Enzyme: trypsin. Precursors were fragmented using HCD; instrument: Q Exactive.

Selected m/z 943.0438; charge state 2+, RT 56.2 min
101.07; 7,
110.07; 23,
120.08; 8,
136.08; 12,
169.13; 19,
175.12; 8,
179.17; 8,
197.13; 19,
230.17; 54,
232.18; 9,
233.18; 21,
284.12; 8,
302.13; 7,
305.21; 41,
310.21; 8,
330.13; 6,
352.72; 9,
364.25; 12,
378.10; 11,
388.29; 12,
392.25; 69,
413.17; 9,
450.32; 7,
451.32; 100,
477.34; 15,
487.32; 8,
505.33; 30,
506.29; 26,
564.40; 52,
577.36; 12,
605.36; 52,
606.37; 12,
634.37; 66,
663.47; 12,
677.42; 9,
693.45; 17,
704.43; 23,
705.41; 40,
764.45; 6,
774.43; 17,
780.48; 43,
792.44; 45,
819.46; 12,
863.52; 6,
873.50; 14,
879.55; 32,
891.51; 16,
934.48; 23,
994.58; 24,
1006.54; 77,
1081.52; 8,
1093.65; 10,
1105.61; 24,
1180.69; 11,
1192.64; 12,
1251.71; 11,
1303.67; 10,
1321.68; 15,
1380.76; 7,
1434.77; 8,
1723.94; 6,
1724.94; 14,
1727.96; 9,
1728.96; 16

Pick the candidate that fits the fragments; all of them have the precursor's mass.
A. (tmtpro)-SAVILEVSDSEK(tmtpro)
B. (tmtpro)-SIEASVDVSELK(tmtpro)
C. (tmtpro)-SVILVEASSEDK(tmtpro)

Answer B: (tmtpro)-SIEASVDVSELK(tmtpro).

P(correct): 99%
What each peak is:
internal-SVD-18: 284.12
internal-SVD: 302.13
whole tag: 305.21
a(1): 364.25
b(1): 392.25
y(1): 451.32
a(2): 477.34
b(2)-18: 487.32
b(2): 505.33
y(2): 564.40
b(3): 634.37
a(4): 677.42
y(3): 693.45
b(4): 705.41
a(5): 764.45
b(5)-18: 774.43
y(4): 780.48
b(5): 792.44
a(6): 863.52
b(6)-18: 873.50
y(5): 879.55
b(6): 891.51
y(6): 994.58
b(7): 1006.54
y(7): 1093.65
b(8): 1105.61
b(9): 1192.64
y(9): 1251.71
b(10)-18: 1303.67
b(10): 1321.68
y(10): 1380.76
b(11): 1434.77